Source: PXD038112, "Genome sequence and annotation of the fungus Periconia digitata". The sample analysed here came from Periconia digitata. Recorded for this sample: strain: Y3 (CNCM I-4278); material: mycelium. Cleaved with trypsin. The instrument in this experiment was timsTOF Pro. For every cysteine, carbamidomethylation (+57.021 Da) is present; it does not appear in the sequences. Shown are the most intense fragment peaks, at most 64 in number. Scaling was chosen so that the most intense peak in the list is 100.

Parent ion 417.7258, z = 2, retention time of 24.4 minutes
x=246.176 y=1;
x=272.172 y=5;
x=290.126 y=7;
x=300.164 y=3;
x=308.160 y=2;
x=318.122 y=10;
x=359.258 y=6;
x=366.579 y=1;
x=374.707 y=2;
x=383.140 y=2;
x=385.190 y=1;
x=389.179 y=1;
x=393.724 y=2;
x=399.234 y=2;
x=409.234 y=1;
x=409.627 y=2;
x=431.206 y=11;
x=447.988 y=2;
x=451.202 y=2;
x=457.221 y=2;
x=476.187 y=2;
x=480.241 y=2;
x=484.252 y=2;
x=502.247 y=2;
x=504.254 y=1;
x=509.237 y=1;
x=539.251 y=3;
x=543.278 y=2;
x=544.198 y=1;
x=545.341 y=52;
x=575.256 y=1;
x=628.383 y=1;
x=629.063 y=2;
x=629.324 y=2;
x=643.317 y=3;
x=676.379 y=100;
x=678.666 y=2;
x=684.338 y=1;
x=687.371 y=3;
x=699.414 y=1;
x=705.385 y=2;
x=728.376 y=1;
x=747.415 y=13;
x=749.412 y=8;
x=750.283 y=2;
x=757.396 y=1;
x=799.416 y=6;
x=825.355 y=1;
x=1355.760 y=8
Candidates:
* SAMWIVK (95%)
PTMs: none
Molecular formula: C39H63N9O9S
Matched intensity: 58%
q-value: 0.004
Source protein: Mitochondrial aspartate-glutamate transporter AGC1 (PDIGIT_LOCUS9158, A0A9W4UGH8)
Protein positions: 596-602
Taxon: Periconia digitata
Stretches of unproven order: I5-K7
Marked peaks: 545.341 y4; 676.379 y5 +M; 747.415 y6 +A; 476.187 b4; 502.247 int(AMWI)